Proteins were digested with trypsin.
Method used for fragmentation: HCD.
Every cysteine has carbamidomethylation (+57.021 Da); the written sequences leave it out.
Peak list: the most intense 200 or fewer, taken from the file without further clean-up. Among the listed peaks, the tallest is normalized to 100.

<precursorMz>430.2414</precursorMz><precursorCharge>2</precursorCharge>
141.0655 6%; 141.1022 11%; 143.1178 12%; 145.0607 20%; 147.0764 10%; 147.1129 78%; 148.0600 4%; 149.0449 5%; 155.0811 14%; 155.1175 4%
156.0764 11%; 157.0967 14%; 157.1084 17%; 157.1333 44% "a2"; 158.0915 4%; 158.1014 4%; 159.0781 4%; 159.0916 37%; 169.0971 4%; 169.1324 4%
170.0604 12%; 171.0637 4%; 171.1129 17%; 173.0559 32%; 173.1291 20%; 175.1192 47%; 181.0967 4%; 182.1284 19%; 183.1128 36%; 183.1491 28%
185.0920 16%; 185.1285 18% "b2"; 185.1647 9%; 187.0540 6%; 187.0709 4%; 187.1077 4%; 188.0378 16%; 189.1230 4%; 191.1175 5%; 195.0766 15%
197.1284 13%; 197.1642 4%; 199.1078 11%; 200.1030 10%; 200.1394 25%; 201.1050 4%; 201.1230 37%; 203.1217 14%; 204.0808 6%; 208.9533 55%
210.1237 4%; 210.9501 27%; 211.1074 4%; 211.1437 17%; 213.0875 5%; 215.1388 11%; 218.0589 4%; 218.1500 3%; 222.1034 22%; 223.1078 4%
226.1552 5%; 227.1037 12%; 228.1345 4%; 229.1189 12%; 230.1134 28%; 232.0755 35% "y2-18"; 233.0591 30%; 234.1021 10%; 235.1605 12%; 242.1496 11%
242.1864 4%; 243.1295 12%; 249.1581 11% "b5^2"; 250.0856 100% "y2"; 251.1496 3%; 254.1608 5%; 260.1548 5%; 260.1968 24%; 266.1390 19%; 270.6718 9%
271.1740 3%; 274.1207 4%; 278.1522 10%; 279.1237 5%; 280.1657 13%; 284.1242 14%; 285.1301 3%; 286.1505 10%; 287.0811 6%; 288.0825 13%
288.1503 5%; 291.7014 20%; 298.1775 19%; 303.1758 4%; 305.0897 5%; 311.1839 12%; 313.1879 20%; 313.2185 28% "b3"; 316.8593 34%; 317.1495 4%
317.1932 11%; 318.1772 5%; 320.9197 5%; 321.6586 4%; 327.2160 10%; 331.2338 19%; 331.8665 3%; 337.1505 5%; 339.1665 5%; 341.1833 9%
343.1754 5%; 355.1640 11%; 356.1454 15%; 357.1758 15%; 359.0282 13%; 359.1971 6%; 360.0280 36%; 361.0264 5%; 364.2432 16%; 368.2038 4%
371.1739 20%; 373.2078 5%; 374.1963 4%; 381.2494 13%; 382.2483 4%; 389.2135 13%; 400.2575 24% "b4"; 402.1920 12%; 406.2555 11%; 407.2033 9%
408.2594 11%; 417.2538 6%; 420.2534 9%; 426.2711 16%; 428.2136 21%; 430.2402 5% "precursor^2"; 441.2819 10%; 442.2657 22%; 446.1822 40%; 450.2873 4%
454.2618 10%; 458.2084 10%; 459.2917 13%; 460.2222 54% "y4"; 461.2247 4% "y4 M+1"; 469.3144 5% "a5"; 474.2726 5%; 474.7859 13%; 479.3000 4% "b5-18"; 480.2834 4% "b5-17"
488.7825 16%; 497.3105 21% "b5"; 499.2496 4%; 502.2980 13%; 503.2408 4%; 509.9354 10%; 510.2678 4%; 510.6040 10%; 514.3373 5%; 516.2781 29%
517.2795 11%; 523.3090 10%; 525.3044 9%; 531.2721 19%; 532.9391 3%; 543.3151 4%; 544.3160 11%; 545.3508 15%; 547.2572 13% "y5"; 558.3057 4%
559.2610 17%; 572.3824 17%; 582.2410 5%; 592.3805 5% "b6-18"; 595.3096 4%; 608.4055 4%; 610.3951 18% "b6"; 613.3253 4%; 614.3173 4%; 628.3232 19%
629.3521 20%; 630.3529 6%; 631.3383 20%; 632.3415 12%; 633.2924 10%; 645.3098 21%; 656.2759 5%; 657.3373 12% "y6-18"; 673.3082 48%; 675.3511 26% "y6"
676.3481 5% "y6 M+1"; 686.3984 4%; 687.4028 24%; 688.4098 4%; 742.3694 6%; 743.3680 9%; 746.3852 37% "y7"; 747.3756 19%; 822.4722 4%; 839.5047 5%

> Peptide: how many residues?
8 residues in total.

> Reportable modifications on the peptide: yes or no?
None to report.

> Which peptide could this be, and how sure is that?
* IAKSPLCA (90%)

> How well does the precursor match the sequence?
Compared with the calculated m/z (430.2389), the error amounts to +5.7 ppm.

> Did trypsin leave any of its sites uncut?
Missed cleavages: 1; C-terminal to K3.

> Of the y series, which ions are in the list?
y2, y4, y5, y6 and y7.

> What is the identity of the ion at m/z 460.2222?
Peak m/z 460.2222 -> y4: the last 4 residues (PLCA), charge 1+.